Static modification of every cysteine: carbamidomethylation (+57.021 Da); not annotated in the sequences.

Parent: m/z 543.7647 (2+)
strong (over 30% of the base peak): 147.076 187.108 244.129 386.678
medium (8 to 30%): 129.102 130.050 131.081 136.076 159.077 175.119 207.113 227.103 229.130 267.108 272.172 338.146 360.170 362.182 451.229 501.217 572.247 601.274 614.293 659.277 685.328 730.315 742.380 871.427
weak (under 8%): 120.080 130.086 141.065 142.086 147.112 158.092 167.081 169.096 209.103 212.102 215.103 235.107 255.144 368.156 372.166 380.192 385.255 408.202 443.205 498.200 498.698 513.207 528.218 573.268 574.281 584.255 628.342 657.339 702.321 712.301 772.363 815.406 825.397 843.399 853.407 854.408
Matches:
- ASAYAHELPQ, probability 90%
Modified residues: none; Intensity explained: 48%; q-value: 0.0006; Termini: one end was not made by the enzyme; Order taken from the database: A1-S2, A3-H6
Annotation: 130.050 y1-NH3+ | 131.081 a2+ | 136.076 immonium Y | 141.065 b2-H2O+ | 147.076 y1+ | 159.077 b2+ | 212.102 b3-H2O+ | 227.103 y2-NH3+ | 244.129 y2+ | 338.146 int. AHE | 362.182 int. HEL-H2O | 372.166 int. YAH | 380.192 int. HEL | 443.205 int. AYAH | 451.229 int. AHEL | 601.274 b6+ | 702.321 a7+ | 712.301 b7-H2O+ | 730.315 b7+ | 815.406 a8+ | 843.399 b8+

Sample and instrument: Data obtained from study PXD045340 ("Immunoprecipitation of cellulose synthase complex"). Sample from Arabidopsis thaliana. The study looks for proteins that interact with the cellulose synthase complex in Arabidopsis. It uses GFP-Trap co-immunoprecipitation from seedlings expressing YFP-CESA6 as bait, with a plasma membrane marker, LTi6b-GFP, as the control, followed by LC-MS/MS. Digestion: trypsin. Acquisition details: instrument Q Exactive, fragmentation HCD.